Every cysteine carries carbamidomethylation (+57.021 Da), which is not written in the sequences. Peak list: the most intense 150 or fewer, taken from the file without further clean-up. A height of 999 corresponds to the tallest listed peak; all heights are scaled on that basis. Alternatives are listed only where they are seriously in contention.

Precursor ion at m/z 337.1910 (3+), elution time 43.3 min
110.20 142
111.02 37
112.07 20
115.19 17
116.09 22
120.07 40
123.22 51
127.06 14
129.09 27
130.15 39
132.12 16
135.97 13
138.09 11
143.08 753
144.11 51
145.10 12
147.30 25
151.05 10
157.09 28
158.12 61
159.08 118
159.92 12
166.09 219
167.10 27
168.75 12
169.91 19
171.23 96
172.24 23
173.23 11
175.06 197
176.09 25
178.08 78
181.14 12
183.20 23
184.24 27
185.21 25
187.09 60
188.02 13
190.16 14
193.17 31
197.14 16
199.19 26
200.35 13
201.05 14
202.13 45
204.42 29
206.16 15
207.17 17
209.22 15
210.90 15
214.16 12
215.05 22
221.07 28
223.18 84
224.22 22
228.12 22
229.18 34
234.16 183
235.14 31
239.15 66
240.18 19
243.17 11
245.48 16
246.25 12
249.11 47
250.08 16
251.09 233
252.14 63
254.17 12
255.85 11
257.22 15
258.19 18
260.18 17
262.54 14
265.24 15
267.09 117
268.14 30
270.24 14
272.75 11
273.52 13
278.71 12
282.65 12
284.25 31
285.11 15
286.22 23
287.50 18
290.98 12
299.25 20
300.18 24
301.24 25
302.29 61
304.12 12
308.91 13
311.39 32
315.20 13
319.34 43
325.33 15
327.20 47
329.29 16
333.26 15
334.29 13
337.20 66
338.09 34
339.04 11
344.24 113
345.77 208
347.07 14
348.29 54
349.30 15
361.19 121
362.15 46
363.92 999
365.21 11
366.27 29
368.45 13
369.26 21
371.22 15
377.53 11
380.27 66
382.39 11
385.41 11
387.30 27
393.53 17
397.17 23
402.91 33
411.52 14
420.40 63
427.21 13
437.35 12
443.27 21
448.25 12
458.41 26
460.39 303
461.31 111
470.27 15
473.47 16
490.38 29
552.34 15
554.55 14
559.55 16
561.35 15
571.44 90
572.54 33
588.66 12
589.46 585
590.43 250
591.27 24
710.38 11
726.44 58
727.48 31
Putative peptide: GLIHEVWR [0.99]
Modifications: none | Molecular formula: C47H72N14O11 | Monoisotopic mass: 1008.5505 Da | Precursor error: +0.7 ppm | Explained intensity: 50% | Bond coverage: 6 of 7 | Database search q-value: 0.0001 | Order not fixed by the main ion series: G1-L2
Explained peaks: 110.20 imm(H); 143.08 a2; 159.08 imm(W); 171.23 b2; 175.06 y1; 284.25 b3; 344.24 y2-NH3; 361.19 y2; 363.92 y5++; 460.39 y3; 461.31 y3 13C; 571.44 y4-H2O; 572.54 y4-H2O 13C; 589.46 y4; 590.43 y4 13C; 726.44 y5; 727.48 y5 13C

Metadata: In terms of species, the sample is from Methylorubrum extorquens PA1. Sample conditions: strain: PA1; material: bacterial cells. Digestion of the proteins employed trypsin. Recorded with HCD fragmentation (instrument: Orbitrap Fusion). Low-resolution MS/MS; allow 0.5 m/z on fragment masses.